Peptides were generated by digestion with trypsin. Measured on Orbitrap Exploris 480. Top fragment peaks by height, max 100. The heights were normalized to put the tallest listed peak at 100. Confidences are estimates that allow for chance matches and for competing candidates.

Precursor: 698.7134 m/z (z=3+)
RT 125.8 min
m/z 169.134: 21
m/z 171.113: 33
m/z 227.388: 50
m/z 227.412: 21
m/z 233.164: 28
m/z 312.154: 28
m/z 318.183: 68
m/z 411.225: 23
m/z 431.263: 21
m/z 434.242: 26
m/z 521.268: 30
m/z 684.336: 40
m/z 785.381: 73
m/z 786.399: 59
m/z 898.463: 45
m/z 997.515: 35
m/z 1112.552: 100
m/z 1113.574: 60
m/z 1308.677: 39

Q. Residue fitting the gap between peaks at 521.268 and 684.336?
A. Peak-to-peak difference 163.068; matches tyrosine (Y), residue mass 163.063.

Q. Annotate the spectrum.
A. b2 (171.113), int. PVD (312.154), b3 (318.183), int. PVDV (411.225), b4 (431.263), y3 (434.242), y4 (521.268), y5 (684.336), y6 (785.381), y7 (898.463), y9 (1112.552), y11 (1308.677)

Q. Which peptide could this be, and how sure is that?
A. GIFLVAANPVDVLTYSTWK
Estimated probability: 0.99
Competing matches: none in contention